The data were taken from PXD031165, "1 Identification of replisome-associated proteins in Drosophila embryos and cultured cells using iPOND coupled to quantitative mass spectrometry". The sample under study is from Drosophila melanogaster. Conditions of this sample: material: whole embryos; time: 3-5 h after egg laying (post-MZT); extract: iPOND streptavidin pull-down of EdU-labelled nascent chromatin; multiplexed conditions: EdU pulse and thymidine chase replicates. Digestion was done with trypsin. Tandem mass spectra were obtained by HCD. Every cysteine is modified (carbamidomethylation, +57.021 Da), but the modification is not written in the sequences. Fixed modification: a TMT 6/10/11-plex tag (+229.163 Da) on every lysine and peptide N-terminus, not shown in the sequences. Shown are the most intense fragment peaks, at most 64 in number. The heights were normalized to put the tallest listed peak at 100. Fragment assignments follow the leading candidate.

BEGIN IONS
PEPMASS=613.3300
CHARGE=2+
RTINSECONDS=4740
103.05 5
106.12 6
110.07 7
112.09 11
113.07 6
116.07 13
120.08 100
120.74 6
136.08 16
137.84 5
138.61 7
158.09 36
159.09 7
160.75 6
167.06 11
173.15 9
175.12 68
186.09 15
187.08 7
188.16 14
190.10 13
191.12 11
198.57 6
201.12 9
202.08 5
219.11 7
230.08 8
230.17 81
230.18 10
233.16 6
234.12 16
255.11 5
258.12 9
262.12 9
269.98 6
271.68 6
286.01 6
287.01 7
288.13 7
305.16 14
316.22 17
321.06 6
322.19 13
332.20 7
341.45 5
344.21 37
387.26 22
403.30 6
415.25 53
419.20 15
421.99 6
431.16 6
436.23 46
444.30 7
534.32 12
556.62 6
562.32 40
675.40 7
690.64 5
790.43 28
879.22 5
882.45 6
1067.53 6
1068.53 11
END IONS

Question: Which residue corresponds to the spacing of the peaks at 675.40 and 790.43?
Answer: The gap comes to 115.03. The residue that fits is aspartate (D), residue mass 115.03.

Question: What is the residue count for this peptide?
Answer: It has 8 residues.

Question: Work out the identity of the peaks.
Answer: 175.12 is y1, 322.19 is y2, 436.23 is y3, 882.45 is y7, 344.21 is b1, 415.25 is b2, 562.32 is b3, 675.40 is b4, 790.43 is b5, 158.09 is y1-NH3, 305.16 is y2-NH3, 419.20 is y3-NH3, 316.22 is a1, 387.26 is a2, 534.32 is a3, 191.12 is AF-CO internal, 202.08 is DN-CO internal, 219.11 is AF internal, 230.08 is DN internal, 234.12 is NF-CO internal, 262.12 is NF internal, 332.20 is AFL internal, 112.09 is imm. R-NH3, 120.08 is imm. F, 230.17 is intact tag

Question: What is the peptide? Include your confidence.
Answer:
- NAFLDNFR, firm, 99%